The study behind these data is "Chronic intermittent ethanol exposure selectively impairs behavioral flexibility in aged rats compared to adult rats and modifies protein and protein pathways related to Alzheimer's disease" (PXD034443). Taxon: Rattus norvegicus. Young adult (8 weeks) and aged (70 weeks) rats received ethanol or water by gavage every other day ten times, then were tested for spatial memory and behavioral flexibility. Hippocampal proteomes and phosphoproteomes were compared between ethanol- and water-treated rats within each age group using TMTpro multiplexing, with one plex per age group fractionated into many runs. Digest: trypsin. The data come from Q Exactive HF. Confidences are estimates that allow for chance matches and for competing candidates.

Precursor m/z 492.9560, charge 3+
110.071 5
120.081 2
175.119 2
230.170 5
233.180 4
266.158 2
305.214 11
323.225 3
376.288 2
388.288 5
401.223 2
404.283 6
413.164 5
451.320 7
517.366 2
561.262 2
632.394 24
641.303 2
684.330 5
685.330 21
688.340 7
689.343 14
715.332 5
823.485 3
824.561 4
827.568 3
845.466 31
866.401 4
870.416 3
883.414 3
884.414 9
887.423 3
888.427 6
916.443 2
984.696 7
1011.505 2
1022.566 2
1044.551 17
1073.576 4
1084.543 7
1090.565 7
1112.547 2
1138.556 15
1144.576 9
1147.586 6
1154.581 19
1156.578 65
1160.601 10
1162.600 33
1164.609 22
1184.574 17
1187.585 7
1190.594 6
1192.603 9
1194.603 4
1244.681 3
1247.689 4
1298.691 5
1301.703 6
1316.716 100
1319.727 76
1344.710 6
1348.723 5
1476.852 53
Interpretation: unidentified
Observed mass: 1475.846 Da